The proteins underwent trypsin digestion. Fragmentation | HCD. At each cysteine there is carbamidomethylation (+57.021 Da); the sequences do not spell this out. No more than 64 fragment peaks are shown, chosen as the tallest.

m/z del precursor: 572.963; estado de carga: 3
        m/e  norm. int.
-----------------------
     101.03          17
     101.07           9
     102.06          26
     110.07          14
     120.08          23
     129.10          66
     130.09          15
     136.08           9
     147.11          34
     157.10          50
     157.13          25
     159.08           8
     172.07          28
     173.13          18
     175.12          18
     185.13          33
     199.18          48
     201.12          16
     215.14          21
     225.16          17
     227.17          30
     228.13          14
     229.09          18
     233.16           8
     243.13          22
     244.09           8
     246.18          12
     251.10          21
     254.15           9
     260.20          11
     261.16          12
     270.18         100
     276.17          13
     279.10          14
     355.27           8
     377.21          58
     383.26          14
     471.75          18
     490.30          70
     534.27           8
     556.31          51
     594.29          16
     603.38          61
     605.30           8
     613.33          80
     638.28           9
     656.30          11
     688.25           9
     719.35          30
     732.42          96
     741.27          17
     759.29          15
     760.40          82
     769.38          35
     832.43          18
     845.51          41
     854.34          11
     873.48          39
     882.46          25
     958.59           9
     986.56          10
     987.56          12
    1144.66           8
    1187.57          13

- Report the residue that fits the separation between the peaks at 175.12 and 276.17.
  The difference is 101.05, which corresponds to threonine (T), residue mass 101.05.

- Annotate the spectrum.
  y1 +R (175.12), y2 +T (276.17), y3 +T (377.21), y4 +L (490.30), y5 +I (603.38), y6 +E (732.42), y7 +I (845.51), y8 +L (958.59), y10 +DA (1144.66), b1 +(+43.01)-G (101.03), b2 +A (172.07), b3 +G (229.09), b7 (688.25), b8 +A (759.29), b8-18 (741.27), immonium E (102.06)

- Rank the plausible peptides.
  (+43.01)-GAGTNEDALIEILTTR (secure)

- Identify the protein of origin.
  Annexin A3 (ANXA3, P12429), residues 105 to 120.

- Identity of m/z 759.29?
  Peak m/z 759.29 -> b8: the first 8 residues (GAGTNEDA), charge 1+.